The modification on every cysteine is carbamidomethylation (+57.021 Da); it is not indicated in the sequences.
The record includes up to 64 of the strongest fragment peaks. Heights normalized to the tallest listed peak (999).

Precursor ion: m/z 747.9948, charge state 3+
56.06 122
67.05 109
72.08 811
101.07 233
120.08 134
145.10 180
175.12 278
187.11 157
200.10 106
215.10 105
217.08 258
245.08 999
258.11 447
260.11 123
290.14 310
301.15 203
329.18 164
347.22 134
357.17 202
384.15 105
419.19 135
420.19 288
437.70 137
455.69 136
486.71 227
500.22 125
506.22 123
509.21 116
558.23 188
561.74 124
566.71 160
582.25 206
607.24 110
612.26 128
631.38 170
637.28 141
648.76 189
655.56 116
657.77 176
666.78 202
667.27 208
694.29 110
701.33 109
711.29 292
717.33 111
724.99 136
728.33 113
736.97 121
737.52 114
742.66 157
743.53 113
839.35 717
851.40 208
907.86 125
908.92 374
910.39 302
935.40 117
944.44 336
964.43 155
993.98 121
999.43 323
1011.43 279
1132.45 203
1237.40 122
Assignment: DEAGFDHLSCVTAQEYEDR
Confidence: probable, 90%
Modified residues: only the fixed ones
Chemical formula: C93H136N26O37S
Error: +15.4 ppm
Matched intensity: 59%
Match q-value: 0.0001
Protein: NADH dehydrogenase, subunit CD (Ubiquinone) (nuoCD, I3R386)
Position in protein: 60-78
Protein's organism: Haloferax mediterranei
Residues the ladder does not order: D1-E2, A3-G4, F5-S9
Peak labels: 72.08: Imm-V, 101.07: Imm-Q, 120.08: Imm-F, 175.12: y1+, 200.10: internal-AQ, 217.08: a2+, 245.08: b2+, 258.11: internal-QE, 260.11: internal-CV, 290.14: y2+, 301.15: internal-TAQ, 419.19: y3+, 455.69: y7++, 486.71: b9++, 506.22: y8++, 566.71: b10++, 582.25: y4+, 607.24: b11-H2O++, 657.77: b12-H2O++, 666.78: b12++, 667.27: b12++ isotope, 711.29: y5+, 839.35: y6+, 910.39: y7+, 935.40: y15++, 999.43: y17++, 1011.43: y8+, 1132.45: b10+

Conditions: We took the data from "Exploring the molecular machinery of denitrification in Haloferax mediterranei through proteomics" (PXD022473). The sample comes from Haloferax mediterranei ATCC 33500. Sample details: strain: R-4 (ATCC 33500); material: membrane fraction (detergent micelles); genotype: wild type; treatment: anaerobic with 50 mM nitrate (denitrifying); time: 6 days anaerobic incubation; medium: 20% salt water with 0.5% yeast extract; extract: Triton X-100 solubilised membrane proteins; method: reversed-phase peptide LC, positive ESI QTOF, Auto MS/MS. The sample was digested using trypsin. Ion dissociation was performed by CID.